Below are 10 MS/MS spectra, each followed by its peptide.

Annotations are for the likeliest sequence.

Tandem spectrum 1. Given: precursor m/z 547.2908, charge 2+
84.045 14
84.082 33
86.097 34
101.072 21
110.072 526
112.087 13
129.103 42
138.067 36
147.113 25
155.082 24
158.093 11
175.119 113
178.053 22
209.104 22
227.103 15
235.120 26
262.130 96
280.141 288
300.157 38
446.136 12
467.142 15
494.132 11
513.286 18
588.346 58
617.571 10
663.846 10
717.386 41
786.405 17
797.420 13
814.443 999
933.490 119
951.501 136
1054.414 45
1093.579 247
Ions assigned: 175.119 = y1 +R, 588.346 = y5, 717.386 = y6 +E, 814.443 = y7 +P, 951.501 = y8 +H, 280.141 = b3 +AAH, 158.093 = y1-NH3, 797.420 = y7-NH3, 933.490 = y8-H2O, 262.130 = b3-H2O, 1093.579 = prec, 209.104 = internal-AH, 227.103 = internal-PE, 235.120 = internal-HP, 84.045 = imm(E-H2O), 86.097 = imm(L/I), 101.072 = imm(Q), 110.072 = imm(H), 112.087 = imm(R-NH3)
Match: AAHPEATLQR 0.99
Calculated mass: 1092.5676 Da | From protein: tRNA 5-methylaminomethyl-2-thiouridine biosynthesis bifunctional protein MnmC (mnmC, A0AB37VNQ2) | Order not fixed by the main ion series: A6-Q9

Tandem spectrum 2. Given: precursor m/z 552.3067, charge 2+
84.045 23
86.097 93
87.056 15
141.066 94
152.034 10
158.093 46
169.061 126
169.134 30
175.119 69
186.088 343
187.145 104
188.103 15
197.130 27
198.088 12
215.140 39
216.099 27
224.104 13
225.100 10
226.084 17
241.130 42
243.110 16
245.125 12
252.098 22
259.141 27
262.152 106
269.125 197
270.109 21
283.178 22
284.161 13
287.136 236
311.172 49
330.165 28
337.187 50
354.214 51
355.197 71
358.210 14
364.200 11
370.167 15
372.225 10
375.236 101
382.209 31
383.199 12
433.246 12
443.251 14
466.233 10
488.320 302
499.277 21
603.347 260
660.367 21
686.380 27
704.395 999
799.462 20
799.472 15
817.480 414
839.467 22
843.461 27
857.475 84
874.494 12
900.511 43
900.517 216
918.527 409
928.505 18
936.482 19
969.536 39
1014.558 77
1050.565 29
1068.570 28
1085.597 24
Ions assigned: 175.119 = y1 +R, 262.152 = y2 +S, 375.236 = y3 +L, 488.320 = y4 +L, 603.347 = y5 +D, 704.395 = y6 +T, 817.480 = y7 +L, 918.527 = y8 +T, 186.088 = b2 +AN, 287.136 = b3 +T, 245.125 = y2-NH3, 358.210 = y3-NH3, 686.380 = y6-H2O, 799.472 = y7-H2O, 900.517 = y8-H2O, 1014.558 = y9-H2O, 169.061 = b2-NH3, 269.125 = b3-H2O, 270.109 = b3-NH3, 382.209 = b4-H2O, 158.093 = a2, 259.141 = a3, 187.145 = internal-TL-CO, 188.103 = internal-NT-CO, 197.130 = internal-TL-H2O, 198.088 = internal-NT-H2O, 215.140 = internal-TL, 216.099 = internal-NT, 330.165 = internal-LTD, 443.251 = internal-LTDL, 86.097 = imm(L/I), 87.056 = imm(N)
Match: ANTLTDLLSR 0.99
Calculated mass: 1102.5982 Da | From protein: Hydroxyacid dehydrogenase (HWQ14_06310, A0A7H8UBS4) | Order not fixed by the main ion series: A1-N2

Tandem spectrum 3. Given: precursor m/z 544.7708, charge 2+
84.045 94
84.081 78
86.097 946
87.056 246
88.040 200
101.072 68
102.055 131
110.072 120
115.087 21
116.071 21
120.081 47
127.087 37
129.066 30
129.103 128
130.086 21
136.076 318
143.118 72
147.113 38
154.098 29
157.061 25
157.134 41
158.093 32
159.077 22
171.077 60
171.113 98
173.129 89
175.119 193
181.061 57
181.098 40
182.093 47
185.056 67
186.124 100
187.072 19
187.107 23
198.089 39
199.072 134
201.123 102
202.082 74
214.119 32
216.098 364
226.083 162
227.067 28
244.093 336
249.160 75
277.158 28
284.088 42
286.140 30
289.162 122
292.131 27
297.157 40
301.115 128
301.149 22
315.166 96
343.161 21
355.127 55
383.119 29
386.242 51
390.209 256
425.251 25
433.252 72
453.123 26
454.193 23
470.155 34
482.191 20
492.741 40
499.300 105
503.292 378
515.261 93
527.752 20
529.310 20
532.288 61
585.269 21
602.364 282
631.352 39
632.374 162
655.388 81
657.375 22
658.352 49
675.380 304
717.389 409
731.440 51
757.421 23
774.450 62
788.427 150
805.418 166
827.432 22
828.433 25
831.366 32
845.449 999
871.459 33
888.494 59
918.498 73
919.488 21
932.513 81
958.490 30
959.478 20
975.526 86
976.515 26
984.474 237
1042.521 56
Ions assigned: 175.119 = y1 +R, 289.162 = y3 +GG, 390.209 = y4 +T, 503.292 = y5 +L, 602.364 = y6 +V, 717.389 = y7 +D, 788.427 = y8 +A, 845.449 = y9 +G, 244.093 = b2 +NE, 301.115 = b3 +G, 158.093 = y1-NH3, 827.432 = y9-H2O, 226.083 = b2-H2O, 227.067 = b2-NH3, 284.088 = b3-NH3, 355.127 = b4-NH3, 470.155 = b5-NH3, 87.056 = a1, 216.098 = a2, 101.072 = internal-GA-CO, 129.066 = internal-GA, 159.077 = internal-TG, 187.072 = internal-EG, 286.140 = internal-ADV, 343.161 = internal-GADV, 84.045 = imm(E-H2O), 86.097 = imm(L/I), 88.040 = imm(D), 102.055 = imm(E)
Match: NEGADVLTGGR 0.99
Calculated mass: 1087.5258 Da | From protein: Aldehyde dehydrogenase AldB (aldB, A0A7H8UER0) | Order not fixed by the main ion series: N1-E2

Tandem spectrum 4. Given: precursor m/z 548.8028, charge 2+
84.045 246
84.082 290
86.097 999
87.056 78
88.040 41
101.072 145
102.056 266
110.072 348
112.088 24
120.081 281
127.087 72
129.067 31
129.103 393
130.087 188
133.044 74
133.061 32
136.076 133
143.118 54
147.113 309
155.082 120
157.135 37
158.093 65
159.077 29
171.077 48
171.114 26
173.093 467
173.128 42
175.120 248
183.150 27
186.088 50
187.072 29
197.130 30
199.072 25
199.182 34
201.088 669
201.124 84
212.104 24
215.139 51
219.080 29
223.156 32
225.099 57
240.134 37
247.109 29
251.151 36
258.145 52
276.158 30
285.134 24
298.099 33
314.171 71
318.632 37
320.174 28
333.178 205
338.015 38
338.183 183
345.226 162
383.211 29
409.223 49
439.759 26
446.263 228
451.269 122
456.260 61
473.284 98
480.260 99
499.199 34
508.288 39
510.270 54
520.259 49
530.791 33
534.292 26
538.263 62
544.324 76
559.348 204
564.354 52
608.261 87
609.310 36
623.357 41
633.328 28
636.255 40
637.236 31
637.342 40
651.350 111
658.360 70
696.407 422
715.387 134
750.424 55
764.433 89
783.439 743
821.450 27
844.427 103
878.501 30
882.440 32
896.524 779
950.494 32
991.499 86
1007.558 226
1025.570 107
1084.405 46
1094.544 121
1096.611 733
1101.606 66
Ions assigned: 147.113 = y1 +K, 276.158 = y2 +E, 333.178 = y3 +G, 446.263 = y4 +L, 559.348 = y5 +L, 696.407 = y6 +H, 783.439 = y7 +S, 896.524 = y8 +L, 1025.570 = y9 +E, 201.088 = b2 +AE, 314.171 = b3 +L, 538.263 = b5 +SH, 651.350 = b6 +L, 764.433 = b7 +L, 821.450 = b8 +G, 950.494 = b9 +E, 129.103 = y1-H2O, 130.087 = y1-NH3, 258.145 = y2-H2O, 439.759 = y8-H2O++, 1007.558 = y9-H2O, 173.093 = a2, 510.270 = a5, 623.357 = a6, 1096.611 = prec, 143.118 = internal-LG-CO, 159.077 = internal-GE-CO, 171.114 = internal-LG, 173.128 = internal-LS-CO, 187.072 = internal-GE, 201.124 = internal-LS, 223.156 = internal-HL-CO, 225.099 = internal-SH, 251.151 = internal-HL, 320.174 = internal-LSH-H2O, 338.183 = internal-LSH, 451.269 = internal-LSHL, 84.045 = imm(E-H2O), 84.082 = imm(K-NH3), 86.097 = imm(L/I), 102.056 = imm(E), 110.072 = imm(H)
Match: AELSHLLGEK 0.99
Calculated mass: 1095.5924 Da | Order not fixed by the main ion series: none

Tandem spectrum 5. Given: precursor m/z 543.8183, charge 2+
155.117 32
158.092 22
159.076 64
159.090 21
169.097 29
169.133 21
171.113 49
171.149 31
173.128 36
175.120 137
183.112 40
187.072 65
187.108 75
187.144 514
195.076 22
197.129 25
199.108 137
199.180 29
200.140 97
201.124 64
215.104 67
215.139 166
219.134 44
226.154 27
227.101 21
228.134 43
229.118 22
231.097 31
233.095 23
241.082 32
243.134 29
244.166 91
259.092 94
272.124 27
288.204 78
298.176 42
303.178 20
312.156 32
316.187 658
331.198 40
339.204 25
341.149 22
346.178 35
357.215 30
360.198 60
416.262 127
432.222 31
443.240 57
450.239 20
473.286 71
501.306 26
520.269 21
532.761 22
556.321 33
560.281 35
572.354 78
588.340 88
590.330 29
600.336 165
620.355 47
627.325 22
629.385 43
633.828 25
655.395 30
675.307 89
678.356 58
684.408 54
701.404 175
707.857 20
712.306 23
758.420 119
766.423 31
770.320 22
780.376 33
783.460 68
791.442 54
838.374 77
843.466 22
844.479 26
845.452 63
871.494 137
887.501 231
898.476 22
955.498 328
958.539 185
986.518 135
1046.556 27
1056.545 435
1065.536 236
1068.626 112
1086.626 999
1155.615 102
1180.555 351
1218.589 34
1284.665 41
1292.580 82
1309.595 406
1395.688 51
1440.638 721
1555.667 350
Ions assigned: 244.166 = y2 +PK, 331.198 = y3 +S, 501.306 = y5 +GL, 588.340 = y6 +S, 887.501 = y8 +WL, 958.539 = y9 +A, 200.140 = b2 +KA, 843.466 = b8, 226.154 = y2-H2O, 183.112 = b2-NH3, 1086.626 = prec, 159.090 = imm(W)
Match: KAWLSGLSPK 0.90
Calculated mass: 1085.6233 Da | Order not fixed by the main ion series: W3-L4, G6-L7, P9-K10

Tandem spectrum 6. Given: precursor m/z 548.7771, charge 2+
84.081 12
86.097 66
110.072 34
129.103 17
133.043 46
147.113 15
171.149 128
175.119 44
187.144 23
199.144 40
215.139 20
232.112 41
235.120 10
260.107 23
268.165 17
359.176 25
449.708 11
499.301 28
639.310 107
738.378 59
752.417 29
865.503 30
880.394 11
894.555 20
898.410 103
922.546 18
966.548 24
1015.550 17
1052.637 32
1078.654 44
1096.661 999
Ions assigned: 147.113 = y1 +K, 639.310 = y6, 738.378 = y7 +V, 898.410 = y8 +C(cam), 449.708 = y8++, 199.144 = b2 +VV, 359.176 = b3 +C(cam), 129.103 = y1-H2O, 880.394 = y8-H2O, 171.149 = a2, 84.081 = imm(K-NH3), 133.043 = imm(C(cam))
Match: VVC(cam)VGSNYAK 0.90
Calculated mass: 1095.5383 Da | Order not fixed by the main ion series: G5-A9

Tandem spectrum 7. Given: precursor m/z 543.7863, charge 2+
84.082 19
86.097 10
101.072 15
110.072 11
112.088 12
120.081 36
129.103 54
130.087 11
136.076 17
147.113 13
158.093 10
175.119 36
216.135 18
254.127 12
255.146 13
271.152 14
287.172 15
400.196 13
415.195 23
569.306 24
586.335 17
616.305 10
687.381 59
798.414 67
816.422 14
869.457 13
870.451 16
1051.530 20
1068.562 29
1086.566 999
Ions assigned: 175.119 = y1 +R, 687.381 = y6, 816.422 = y7 +E, 271.152 = b3 +GGR, 400.196 = b4 +E, 158.093 = y1-NH3, 798.414 = y7-H2O, 254.127 = b3-NH3, 1086.566 = prec, 86.097 = imm(L/I), 101.072 = imm(Q), 112.088 = imm(R-NH3)
Match: GGREPSLQSR 0.90
Calculated mass: 1085.5578 Da | From protein: Bifunctional glutamine synthetase adenylyltransferase/adenylyl-removing enzyme (glnE, A0AAW6NRN0) | Order not fixed by the main ion series: G1-R3, P5-S9

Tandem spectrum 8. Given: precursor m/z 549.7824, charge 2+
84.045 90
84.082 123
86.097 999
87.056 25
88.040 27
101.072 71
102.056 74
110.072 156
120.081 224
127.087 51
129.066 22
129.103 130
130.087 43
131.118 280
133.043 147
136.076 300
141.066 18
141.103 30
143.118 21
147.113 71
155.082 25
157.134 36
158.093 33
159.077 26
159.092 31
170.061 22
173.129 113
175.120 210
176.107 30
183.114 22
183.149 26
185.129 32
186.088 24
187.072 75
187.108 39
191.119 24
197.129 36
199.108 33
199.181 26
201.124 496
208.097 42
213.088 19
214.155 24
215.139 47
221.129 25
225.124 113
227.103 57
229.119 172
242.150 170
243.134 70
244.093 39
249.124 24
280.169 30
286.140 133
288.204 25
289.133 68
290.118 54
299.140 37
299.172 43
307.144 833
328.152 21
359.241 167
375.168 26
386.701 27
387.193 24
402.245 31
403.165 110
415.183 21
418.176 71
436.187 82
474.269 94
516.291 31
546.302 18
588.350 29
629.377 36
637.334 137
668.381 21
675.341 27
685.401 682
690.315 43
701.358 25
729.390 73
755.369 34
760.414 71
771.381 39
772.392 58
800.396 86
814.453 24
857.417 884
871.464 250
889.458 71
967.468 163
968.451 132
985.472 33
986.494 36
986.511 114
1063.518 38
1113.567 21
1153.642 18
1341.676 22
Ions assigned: 175.120 = y1 +R, 288.204 = y2 +L, 359.241 = y3 +A, 474.269 = y4 +D, 637.334 = y5 +Y, 800.396 = y6 +Y, 857.417 = y7 +G, 985.472 = y8 +Q, 242.150 = b2 +LQ, 299.172 = b3 +G, 158.093 = y1-NH3, 967.468 = y8-H2O, 968.451 = y8-NH3, 225.124 = b2-NH3, 214.155 = a2, 84.045 = imm(Q-NH3), 86.097 = imm(L/I), 88.040 = imm(D), 101.072 = imm(Q), 136.076 = imm(Y)
Match: LQGYYDALR 0.99
Calculated mass: 1097.5506 Da | Order not fixed by the main ion series: none

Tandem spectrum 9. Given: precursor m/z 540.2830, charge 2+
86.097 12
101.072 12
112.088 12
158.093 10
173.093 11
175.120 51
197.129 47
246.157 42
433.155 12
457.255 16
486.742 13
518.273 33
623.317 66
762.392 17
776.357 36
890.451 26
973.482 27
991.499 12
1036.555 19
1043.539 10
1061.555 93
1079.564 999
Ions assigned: 175.120 = y1 +R, 623.317 = y5, 173.093 = b2 +AT, 457.255 = b4 +QR, 158.093 = y1-NH3, 762.392 = y6-NH3, 890.451 = y7-NH3, 991.499 = y8-NH3, 1079.564 = prec, 101.072 = imm(Q), 112.088 = imm(R-NH3)
Match: ATQRPYTSR 0.90
Calculated mass: 1078.5520 Da | Order not fixed by the main ion series: A1-T2, Q3-R4, P5-S8

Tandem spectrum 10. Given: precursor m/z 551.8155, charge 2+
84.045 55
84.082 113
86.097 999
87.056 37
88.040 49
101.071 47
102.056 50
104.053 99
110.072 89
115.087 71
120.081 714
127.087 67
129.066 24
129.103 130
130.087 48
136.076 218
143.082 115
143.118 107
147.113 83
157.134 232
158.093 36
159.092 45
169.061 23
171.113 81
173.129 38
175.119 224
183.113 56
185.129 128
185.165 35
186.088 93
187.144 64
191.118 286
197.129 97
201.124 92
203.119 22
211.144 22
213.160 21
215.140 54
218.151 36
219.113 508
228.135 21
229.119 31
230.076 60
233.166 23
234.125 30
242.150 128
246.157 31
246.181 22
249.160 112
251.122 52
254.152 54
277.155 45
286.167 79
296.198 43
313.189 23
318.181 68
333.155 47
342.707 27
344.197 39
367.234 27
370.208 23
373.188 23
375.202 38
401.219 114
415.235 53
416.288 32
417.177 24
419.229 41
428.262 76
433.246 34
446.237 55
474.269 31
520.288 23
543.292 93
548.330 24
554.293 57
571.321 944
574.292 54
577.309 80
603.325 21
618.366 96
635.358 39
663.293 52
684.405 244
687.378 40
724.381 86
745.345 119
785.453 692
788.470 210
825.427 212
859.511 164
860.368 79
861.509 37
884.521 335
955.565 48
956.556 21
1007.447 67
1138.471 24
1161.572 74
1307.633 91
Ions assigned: 175.119 = y1 +R, 375.202 = y3 +AE, 474.269 = y4 +V, 571.321 = y5 +P, 286.167 = y5++, 684.405 = y6 +L, 342.707 = y6++, 785.453 = y7 +T, 884.521 = y8 +V, 955.565 = y9 +A, 219.113 = b2 +FA, 318.181 = b3 +V, 419.229 = b4 +T, 158.093 = y1-NH3, 554.293 = y5-NH3, 277.155 = y5-H2O++, 401.219 = b4-H2O, 191.118 = a2, 143.118 = internal-AV-CO, 171.113 = internal-AV, 173.129 = internal-VT-CO, 183.113 = internal-VT-H2O, 187.144 = internal-TL-CO, 197.129 = internal-PV, 201.124 = internal-VT, 211.144 = internal-LP, 215.140 = internal-TL, 84.045 = imm(E-H2O), 86.097 = imm(L/I), 102.056 = imm(E), 120.081 = imm(F)
Match: FAVTLPVAER 0.99
Calculated mass: 1101.6182 Da | Order not fixed by the main ion series: A8-E9

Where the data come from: The sample was obtained from Enterobacter cloacae. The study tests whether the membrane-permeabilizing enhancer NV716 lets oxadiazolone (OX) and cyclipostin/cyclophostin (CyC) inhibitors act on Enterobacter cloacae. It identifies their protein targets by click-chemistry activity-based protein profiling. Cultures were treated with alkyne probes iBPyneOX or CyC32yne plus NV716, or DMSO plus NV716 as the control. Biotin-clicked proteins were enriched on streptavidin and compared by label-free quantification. Sample details: strain: ATCC 23355; material: cell lysate; extract: streptavidin enrichment of click-labelled proteins. Proteins were cut into peptides with trypsin. Data were collected on Q Exactive Plus. Fragment m/z values are singly charged equivalents where a charge could be assigned, and as recorded otherwise.